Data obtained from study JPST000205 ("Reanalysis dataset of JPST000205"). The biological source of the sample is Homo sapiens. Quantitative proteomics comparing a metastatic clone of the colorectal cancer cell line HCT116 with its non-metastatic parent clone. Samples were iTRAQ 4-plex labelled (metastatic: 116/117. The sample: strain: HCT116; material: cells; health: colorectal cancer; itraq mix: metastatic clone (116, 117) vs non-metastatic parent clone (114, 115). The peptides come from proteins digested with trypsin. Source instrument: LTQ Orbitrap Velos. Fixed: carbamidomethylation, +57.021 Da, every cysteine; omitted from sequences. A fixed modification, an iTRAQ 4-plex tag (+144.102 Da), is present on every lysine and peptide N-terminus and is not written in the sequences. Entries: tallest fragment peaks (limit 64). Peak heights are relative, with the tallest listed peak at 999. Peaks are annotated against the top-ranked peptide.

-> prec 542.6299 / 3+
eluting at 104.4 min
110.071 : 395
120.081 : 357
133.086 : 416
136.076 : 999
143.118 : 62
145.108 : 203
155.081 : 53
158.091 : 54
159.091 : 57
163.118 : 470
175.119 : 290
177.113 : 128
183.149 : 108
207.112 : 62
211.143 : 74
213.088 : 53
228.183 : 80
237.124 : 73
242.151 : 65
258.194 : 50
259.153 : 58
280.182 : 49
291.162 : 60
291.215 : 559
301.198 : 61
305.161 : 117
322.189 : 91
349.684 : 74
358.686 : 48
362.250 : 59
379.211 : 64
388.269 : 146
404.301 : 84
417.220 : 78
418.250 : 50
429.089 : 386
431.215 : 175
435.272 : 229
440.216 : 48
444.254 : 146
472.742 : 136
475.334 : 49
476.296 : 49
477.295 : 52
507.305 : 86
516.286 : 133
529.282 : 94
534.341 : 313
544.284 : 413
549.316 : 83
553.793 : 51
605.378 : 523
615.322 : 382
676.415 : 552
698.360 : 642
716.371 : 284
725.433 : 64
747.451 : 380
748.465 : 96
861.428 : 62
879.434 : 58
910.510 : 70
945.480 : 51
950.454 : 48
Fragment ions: 120.081 immonium F | 136.076 immonium Y | 158.091 y1-NH3+ | 175.119 y1+ | 242.151 int(AAV) | 259.153 b1+ | 305.161 y2-NH3+ | 322.189 y2+ | 417.220 a3+ | 435.272 y3+ | 516.286 a4+ | 534.341 y4+ | 544.284 b4+ | 605.378 y5+ | 615.322 b5+ | 676.415 y6+ | 698.360 b6-H2O+ | 716.371 b6+ | 747.451 y7+ | 861.428 b7-H2O+ | 879.434 b7+ | 910.510 y8+
Putative peptide: NEGVATYAAAVLFR
Certainty: very high, 99%
Mods: only the fixed ones; Error: -1.0 ppm; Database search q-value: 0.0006; Neutral mass: 1624.868 Da; Residues whose order the peaks leave open: E2-V4